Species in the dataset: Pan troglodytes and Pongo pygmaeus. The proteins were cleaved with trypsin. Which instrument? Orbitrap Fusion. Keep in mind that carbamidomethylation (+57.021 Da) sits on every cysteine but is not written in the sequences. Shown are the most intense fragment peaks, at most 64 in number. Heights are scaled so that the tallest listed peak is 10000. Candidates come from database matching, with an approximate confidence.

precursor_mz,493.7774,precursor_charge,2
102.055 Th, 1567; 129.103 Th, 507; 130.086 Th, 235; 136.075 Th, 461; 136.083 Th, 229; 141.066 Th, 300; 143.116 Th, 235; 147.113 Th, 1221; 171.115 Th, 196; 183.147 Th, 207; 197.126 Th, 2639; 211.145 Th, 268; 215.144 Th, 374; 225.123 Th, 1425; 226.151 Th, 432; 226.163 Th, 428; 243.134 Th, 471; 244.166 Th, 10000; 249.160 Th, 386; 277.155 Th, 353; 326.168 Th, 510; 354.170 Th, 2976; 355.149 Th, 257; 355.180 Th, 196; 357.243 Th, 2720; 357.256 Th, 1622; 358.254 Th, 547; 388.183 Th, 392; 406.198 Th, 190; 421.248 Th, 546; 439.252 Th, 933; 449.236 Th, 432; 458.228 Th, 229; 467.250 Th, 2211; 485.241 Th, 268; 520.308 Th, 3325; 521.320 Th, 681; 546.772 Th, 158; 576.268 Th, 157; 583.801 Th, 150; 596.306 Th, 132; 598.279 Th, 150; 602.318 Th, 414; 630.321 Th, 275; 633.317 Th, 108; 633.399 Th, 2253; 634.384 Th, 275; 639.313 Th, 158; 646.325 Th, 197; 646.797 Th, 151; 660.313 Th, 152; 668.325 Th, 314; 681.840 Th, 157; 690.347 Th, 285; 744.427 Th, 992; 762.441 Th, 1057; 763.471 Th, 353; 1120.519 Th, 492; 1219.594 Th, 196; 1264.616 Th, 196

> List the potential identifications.
[Gln->pyro-Glu]-QLELYLPK (very high, 99%)

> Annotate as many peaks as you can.
102.055 -> immonium E, 129.103 -> y1-H2O, 130.086 -> y1-NH3, 136.075 -> immonium Y, 147.113 -> y1, 197.126 -> a2, 211.145 -> int LP, 225.123 -> b2, 243.134 -> int LE, 244.166 -> y2, 249.160 -> int LY-CO, 277.155 -> int LY, 326.168 -> a3, 354.170 -> b3, 406.198 -> int ELY, 449.236 -> b4-H2O, 467.250 -> b4, 520.308 -> y4, 602.318 -> a5, 630.321 -> b5, 633.399 -> y5, 744.427 -> y6-H2O, 762.441 -> y6